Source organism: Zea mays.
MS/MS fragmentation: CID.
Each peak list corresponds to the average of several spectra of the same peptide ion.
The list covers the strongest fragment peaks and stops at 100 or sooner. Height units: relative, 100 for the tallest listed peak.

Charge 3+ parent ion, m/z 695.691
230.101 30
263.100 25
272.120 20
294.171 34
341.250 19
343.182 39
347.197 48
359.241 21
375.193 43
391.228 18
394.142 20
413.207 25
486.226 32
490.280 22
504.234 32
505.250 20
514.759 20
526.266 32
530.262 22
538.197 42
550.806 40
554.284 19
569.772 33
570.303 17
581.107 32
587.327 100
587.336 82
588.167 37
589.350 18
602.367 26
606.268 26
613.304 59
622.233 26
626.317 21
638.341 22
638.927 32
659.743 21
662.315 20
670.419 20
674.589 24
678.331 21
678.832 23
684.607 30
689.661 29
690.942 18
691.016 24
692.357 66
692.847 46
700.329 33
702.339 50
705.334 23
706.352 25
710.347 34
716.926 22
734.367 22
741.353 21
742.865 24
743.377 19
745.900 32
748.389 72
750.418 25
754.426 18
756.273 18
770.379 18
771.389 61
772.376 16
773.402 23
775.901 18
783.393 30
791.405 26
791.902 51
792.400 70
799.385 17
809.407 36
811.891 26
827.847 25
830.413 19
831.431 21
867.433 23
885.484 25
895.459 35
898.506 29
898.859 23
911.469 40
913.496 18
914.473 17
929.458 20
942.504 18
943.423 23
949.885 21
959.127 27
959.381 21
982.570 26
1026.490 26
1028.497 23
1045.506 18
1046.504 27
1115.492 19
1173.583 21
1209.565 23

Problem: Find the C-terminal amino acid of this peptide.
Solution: That is arginine (R).

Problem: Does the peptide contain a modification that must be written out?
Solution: Negative.

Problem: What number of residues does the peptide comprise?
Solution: 19 residues in total.

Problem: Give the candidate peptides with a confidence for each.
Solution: AGFVEPTPIQSQGWPMALR
Confidence: confident
Competing matches: none in contention

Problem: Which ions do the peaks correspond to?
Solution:
y3 359.241
y4 490.280
y5 587.336
y5²⁺ 294.171
y6 773.402
y7 830.413
y9 1045.506
y10 1173.583
y12²⁺ 692.357
y13²⁺ 742.865
y14²⁺ 791.405
b4 375.193
b5 504.234
b7 702.339
b8 799.385
y5-NH3 570.303
y9-NH3 1028.497
y9-NH3²⁺ 514.759
y13-NH3²⁺ 734.367
b5-H2O 486.226
a8 771.389
p-H2O³⁺ 689.661
int(PIQSQ) 554.284
y12²⁺ M+1 692.847
y13²⁺ M+1 743.377

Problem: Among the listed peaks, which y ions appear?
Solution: y3, y4, y5, y6, y7, y9, y10, y12, y13 and y14.

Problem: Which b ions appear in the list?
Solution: b4, b5, b7 and b8.

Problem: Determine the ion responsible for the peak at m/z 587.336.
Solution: m/z 587.336 is assigned as y5, that is, the last 5 residues (PMALR), charge 1+.